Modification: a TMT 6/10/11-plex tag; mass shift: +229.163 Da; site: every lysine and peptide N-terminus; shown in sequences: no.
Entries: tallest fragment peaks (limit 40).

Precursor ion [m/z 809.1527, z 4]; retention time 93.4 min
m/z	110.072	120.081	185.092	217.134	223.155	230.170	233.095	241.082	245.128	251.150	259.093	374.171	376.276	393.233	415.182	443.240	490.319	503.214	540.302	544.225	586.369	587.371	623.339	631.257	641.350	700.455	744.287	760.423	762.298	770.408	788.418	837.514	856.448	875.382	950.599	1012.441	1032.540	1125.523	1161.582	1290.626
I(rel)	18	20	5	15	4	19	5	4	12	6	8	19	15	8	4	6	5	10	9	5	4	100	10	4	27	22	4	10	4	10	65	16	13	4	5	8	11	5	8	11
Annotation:
m/z 376.276: y1
m/z 490.319: y2
m/z 587.371: y3
m/z 700.455: y4
m/z 837.514: y5
m/z 950.599: y6
m/z 856.448: y13²⁺
m/z 393.233: b1
m/z 540.302: b2
m/z 641.350: b3
m/z 788.418: b4
m/z 1032.540: b6
m/z 1161.582: b7
m/z 1290.626: b8
m/z 623.339: b3-H2O
m/z 770.408: b4-H2O
m/z 760.423: a4
m/z 185.092: internal PS
m/z 217.134: internal FP-CO
m/z 223.155: internal IH-CO
m/z 233.095: internal MT
m/z 241.082: internal EE-H2O
m/z 245.128: internal FP
m/z 251.150: internal IH
m/z 259.093: internal EE
m/z 374.171: internal PFE
m/z 415.182: internal PSTE
m/z 503.214: internal PFEE
m/z 544.225: internal PSTEE
m/z 631.257: internal PSTEES
m/z 110.072: immonium H
m/z 120.081: immonium F
m/z 230.170: whole tag
Suggested sequence: YFTFPFEEMTPSTEESMIHLPNK (99%)
Mass error: -1.5 ppm; Bonds covered: 14 of 22; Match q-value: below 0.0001; Protein's organism: Equus caballus

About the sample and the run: Species: Equus caballus. Experimental condition: strain: Warmblood; material: gluteus medius muscle; mixed groups: myofibrillar myopathy and control horses in one TMT10 set; extract: RIPA buffer protein extract, tryptic peptides. Enzyme used for proteolysis: trypsin. Run on Q Exactive HF.